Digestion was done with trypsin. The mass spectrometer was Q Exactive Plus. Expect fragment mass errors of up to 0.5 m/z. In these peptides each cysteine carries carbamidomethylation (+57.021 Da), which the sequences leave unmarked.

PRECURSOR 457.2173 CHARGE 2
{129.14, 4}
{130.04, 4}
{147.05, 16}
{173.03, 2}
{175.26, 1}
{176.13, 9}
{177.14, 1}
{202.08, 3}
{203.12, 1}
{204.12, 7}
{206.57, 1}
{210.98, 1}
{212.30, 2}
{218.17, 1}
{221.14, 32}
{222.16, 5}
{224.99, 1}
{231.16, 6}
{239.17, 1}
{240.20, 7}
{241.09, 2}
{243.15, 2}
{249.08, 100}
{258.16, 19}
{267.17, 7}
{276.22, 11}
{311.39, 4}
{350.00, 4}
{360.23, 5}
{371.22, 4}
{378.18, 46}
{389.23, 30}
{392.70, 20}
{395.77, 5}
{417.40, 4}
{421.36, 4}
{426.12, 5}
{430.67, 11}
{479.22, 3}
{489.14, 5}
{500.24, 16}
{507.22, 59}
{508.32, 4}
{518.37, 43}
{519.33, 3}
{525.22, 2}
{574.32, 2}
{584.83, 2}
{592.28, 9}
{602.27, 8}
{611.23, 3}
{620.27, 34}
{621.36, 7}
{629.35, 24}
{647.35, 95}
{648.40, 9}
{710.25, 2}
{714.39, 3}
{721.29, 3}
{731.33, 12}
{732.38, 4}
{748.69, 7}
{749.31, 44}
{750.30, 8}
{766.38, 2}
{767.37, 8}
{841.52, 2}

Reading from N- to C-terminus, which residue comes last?
K (lysine).

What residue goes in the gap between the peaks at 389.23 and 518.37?
The separation is 129.14, consistent with glutamate (E) at residue mass 129.04.

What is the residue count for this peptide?
The peptide is 7 residues long.

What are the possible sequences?
EHEELEK
Confidence: almost certain, 99%

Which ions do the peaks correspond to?
129.14  y1-H2O
147.05  y1
239.17  a2
249.08  b2-H2O
258.16  y2-H2O
267.17  b2
276.22  y2
371.22  y3-H2O
378.18  b3-H2O
389.23  y3
392.70  y6++
500.24  y4-H2O
507.22  b4-H2O
508.32  b4-H2O 13C
518.37  y4
519.33  y4 13C
525.22  b4
620.27  b5-H2O
621.36  b5-H2O 13C
629.35  y5-H2O
647.35  y5
648.40  y5 13C
749.31  b6-H2O
750.30  b6-H2O 13C
766.38  y6-H2O
767.37  b6